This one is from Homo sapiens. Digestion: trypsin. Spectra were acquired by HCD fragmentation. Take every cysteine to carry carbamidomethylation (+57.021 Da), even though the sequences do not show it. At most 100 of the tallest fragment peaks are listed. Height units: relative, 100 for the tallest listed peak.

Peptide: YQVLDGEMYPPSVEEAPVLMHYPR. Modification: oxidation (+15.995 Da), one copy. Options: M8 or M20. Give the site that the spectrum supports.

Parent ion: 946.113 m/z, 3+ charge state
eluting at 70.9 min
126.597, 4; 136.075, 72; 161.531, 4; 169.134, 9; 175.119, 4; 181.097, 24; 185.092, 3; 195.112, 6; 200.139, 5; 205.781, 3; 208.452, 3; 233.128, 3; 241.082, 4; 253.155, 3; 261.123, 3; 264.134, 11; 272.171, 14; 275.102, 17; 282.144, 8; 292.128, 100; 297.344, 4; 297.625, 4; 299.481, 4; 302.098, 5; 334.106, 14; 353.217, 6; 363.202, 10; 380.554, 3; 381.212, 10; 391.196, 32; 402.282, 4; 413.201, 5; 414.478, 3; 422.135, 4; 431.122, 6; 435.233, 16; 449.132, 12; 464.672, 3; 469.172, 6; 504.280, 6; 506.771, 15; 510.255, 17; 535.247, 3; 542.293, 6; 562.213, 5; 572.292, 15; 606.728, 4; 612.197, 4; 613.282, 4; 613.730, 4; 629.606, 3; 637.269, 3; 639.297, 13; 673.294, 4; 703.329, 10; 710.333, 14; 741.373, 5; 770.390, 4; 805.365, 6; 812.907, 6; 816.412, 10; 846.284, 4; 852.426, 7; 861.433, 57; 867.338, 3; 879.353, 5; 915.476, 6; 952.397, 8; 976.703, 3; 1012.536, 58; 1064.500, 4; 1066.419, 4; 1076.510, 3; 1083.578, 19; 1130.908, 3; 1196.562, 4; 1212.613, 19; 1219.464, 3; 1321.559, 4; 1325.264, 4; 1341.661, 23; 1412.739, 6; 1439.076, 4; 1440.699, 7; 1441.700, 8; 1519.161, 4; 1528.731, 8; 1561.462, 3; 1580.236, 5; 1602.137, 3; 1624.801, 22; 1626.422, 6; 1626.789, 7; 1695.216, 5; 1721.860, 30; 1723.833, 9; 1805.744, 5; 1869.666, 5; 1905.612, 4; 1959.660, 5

The residue carrying it is M8: YQVLDGEM[+15.9949]YPPSVEEAPVLMHYPR. The evidence from y15²⁺ at 861.433, y8 at 1012.536 and y15 at 1721.860 fits M8 and not M20.

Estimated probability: 99%
Marked peaks: 292.128 (b2), 136.075 (imm(Y)), 1012.536 (y8), 861.433 (y15²⁺), 391.196 (b3), 1721.860 (y15), 1341.661 (y11), 1624.801 (y14), 1083.578 (y9), 1212.613 (y10), 510.255 (int(PPSVE)), 275.102 (b2-NH3), 435.233 (y3), 572.292 (y4), 506.771 (y8²⁺), 272.171 (y2), 334.106 (int(GEM[+15.9949])), 639.297 (int(PPSVEE)), 449.132 (int(DGEM[+15.9949])), 264.134 (a2), 816.412 (y6), 363.202 (a3), 381.212 (int(PPSV)), 703.329 (y5), 952.397 (b8), 282.144 (int(PPS)), 852.426 (y15-H2O²⁺), 915.476 (y7), 504.280 (b4), 805.365 (b7), 195.112 (int(PP)), 812.907 (y14²⁺), 542.293 (y9²⁺), 302.098 (int(DGE)), 741.373 (int(PVLMHY)), 413.201 (int(PSVE)), 613.282 (int(PSVEEA)), 175.119 (y1), 185.092 (int(PS)), 261.123 (int(YP)), 233.128 (int(YP-CO))